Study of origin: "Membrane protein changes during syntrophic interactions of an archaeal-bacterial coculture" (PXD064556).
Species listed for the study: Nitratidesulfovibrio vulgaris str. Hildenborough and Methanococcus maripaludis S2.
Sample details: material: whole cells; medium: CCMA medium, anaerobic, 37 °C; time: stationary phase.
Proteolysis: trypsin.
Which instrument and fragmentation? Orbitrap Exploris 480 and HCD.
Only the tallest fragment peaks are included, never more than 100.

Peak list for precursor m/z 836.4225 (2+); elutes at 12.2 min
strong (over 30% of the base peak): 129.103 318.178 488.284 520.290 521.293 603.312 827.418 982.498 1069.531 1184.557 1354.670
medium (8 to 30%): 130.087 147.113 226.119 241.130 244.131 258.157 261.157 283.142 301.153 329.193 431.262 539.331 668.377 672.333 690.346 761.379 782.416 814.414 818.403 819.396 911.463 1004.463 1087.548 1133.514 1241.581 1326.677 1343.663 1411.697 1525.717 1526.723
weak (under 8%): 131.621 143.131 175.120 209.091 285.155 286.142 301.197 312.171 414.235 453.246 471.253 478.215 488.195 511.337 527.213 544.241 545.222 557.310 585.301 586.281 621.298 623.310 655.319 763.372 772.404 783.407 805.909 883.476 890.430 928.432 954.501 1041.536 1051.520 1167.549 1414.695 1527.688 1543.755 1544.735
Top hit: TRAPIENEASN[Deamidated]GLGNK, high
Calculated monoisotopic mass: 1670.8224 Da | Mass error: +4.8 ppm | Backbone bonds with an ion: 13 of 15 | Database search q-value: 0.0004 | From protein: Peptidyl-prolyl cis-trans isomerase (ppiB-2, Q72AW7) | Location: 64-79 | Species: Nitratidesulfovibrio vulgaris | Precursor neutral mass: 1670.830 Da | Stretches of unproven order: T1-R2, P4-I5
Assignments:
ion	m/z
y1	147.11
y2	261.16
y3	318.18
y4	431.26
y5	488.28
y6	603.31
y7	690.35
y8	761.38
y9	890.43
y10	1004.46
y11	1133.51
y13	1343.66
y13 2+	672.33
y14	1414.70
b2	258.16
b3	329.19
b5	539.33
b6	668.38
b7	782.42
b8	911.46
b9	982.50
b10	1069.53
b11	1184.56
b12	1241.58
b12 2+	621.30
b13	1354.67
b14	1411.70
b15	1525.72
b15 2+	763.37
y1-H2O	129.10
y1-NH3	130.09
y2-NH3	244.13
y3-NH3	301.15
y4-NH3	414.24
y5-NH3	471.25
y6-NH3	586.28
b2-NH3	241.13
b3-NH3	312.17
b10-H2O	1051.52
b11-NH3	1167.55
a3	301.20
a5	511.34
a9	954.50
a10	1041.54
a13	1326.68
parent-H2O 2+	827.42
int LGN	285.16
int N[Deamidated]GL	286.14
b15 iso1	1526.72